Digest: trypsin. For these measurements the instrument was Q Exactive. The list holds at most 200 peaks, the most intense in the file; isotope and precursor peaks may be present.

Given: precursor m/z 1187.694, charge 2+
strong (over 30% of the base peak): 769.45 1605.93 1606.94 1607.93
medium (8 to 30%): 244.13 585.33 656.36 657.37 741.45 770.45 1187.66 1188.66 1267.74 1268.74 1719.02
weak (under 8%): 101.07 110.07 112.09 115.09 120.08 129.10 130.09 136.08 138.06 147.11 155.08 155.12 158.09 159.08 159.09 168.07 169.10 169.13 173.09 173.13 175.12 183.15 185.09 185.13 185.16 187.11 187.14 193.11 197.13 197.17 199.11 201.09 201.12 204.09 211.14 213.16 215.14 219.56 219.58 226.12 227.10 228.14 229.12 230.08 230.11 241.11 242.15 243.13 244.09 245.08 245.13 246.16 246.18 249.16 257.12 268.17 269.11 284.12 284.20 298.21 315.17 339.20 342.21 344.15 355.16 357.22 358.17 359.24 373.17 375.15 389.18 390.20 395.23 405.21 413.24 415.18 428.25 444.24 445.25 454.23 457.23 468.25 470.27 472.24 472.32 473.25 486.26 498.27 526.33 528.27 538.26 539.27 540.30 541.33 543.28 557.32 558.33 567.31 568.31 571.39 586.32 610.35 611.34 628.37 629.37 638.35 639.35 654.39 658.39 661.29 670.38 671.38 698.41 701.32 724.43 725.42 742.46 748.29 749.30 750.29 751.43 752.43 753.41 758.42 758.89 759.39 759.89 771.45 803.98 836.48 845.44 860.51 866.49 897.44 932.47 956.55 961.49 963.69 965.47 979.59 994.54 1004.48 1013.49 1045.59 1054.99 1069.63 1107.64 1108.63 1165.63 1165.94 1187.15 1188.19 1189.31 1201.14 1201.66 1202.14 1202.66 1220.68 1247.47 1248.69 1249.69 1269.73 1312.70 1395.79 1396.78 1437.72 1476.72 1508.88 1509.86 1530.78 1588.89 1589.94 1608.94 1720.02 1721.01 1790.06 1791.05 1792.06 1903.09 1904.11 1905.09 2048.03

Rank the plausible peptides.
KDEVLAIPLQPTLQQEVILAR, 0.99

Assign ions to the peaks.
imm. Q (101.07), imm. R-NH3 (112.09), y1-NH3 (158.09), y1 (175.12), int. IP-CO (183.15), int. LA (185.13), int. VL-CO (185.16), int. TL-CO (187.14), int. TL-H2O (197.13), int. PT (199.11), int. EV-CO (201.12), int. IP (211.14), int. VL (213.16), int. TL (215.14), b2-H2O (226.12), b2-NH3 (227.10), int. EV (229.12), int. LQ (242.15), b2 (244.13), int. DE (245.08), b2 isotope (245.13), y2 (246.16), int. QQ (257.12), int. VLA (284.20), int. LAI (298.21), int. PLQ (339.20), int. EVL (342.21), int. DEV (344.15), b3-H2O (355.16), y3 (359.24), b3 (373.17), int. EVLA (413.24), a4 (444.24), a4 isotope (445.25), b4-H2O (454.23), int. DEVL (457.23), b4 (472.24), y4 (472.32), b4 isotope (473.25), b5-H2O (567.31), int. PTLQQ (568.31), y5 (571.39), b5 (585.33), a6 (628.37), a6 isotope (629.37), b6-H2O (638.35), b6 (656.36), b6 isotope (657.37), y12++ (698.41), a7 (741.45), a7 isotope (742.46), b7-H2O (751.43), b7-H2O isotope (752.43), b7 (769.45), b7 isotope (770.45), b7 2nd isotope (771.45), b8 (866.49), y8 (956.55), b9 (979.59), y9 (1069.63), b10 (1107.64), y11 (1267.74), y11 isotope (1268.74), y12 (1395.79), y13 (1508.88), y14 (1605.93), y14 isotope (1606.94), y14 2nd isotope (1607.93), y14 3rd isotope (1608.94), y15 (1719.02), y15 isotope (1720.02), y15 2nd isotope (1721.01), y16 (1790.06), y16 isotope (1791.05), y16 2nd isotope (1792.06)

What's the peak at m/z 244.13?
The ion observed at m/z 244.13 is b2. It represents the first 2 residues (KD), charge 1+.

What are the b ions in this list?
b2, b3, b4, b5, b6, b7, b8, b9 and b10.

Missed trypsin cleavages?
Yes: after K1 (1 in all).

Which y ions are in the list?
y1, y2, y3, y4, y5, y8, y9, y11, y12, y13, y14, y15 and y16.